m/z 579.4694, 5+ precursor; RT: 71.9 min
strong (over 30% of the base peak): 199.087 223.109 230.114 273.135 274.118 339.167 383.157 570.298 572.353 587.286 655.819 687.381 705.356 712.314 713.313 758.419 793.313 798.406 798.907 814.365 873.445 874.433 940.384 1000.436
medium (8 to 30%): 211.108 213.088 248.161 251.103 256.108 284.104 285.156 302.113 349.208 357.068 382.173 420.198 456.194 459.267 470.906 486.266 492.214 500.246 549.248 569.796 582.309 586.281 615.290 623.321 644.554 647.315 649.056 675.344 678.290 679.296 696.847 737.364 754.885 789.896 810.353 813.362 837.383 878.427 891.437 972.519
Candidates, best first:
  N(deam)WVERNSYSC(cam)SVVHEGLHNHHTTK picked at isotope +1: favoured, 65%
  N(deam)WVERN(deam)SYSC(cam)SVVHEGLHNHHTTK: outside chance, 15%
  NWVERN(deam)SYSC(cam)SVVHEGLHNHHTTK picked at isotope +1: outside chance, 10%
Peak assignments (best match): y2 (248.161); a2 (274.118); b2-H2O (284.104); b2 (302.113); y3 (349.208); y4 (486.266); y10^2+ (587.286); y5 (623.321); y11-NH3^2+ (647.315); y11^2+ (655.819); y12-NH3^2+ (696.847); y12^2+ (705.356); y6 (737.364); y13^2+ (754.885); y14-NH3^2+ (789.896); y14^2+ (798.406); y14^2+ iso1 (798.907); y7 (874.433); y15^2+ (878.427)

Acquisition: Digestion of the proteins employed trypsin. MS instrument: Q Exactive HF | fragmentation: HCD.